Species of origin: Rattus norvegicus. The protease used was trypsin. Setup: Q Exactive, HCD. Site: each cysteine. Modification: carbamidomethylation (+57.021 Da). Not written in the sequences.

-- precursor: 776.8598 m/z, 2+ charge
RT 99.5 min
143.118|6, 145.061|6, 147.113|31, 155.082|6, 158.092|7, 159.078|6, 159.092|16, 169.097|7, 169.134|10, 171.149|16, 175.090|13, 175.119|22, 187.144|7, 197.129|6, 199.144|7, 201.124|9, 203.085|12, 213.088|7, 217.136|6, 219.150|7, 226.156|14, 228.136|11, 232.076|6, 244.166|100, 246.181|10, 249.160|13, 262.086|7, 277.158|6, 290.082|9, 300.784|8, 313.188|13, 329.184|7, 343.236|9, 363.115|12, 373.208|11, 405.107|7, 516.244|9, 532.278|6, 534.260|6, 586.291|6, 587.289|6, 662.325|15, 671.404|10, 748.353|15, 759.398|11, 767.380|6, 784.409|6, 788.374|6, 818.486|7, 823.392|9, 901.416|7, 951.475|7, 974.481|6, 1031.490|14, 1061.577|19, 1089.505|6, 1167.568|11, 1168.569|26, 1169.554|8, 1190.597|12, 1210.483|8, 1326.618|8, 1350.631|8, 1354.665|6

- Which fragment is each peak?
  m/z 147.113: y1 +K
m/z 244.166: y2 +P
m/z 343.236: y3 +V
m/z 671.404: y6 +TNL
m/z 818.486: y7 +F
m/z 1061.577: y9 +DQ
m/z 1190.597: y10 +E
m/z 1350.631: y11 +C
m/z 203.085: b2 +MA
m/z 363.115: b3 +C
m/z 1210.483: b10
m/z 226.156: y2-H2O
m/z 587.289: y10-NH3^2+
m/z 175.090: a2
m/z 329.184: int. TNL
m/z 405.107: int. CED

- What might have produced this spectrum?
  MACEDQFTNLVPK (99%)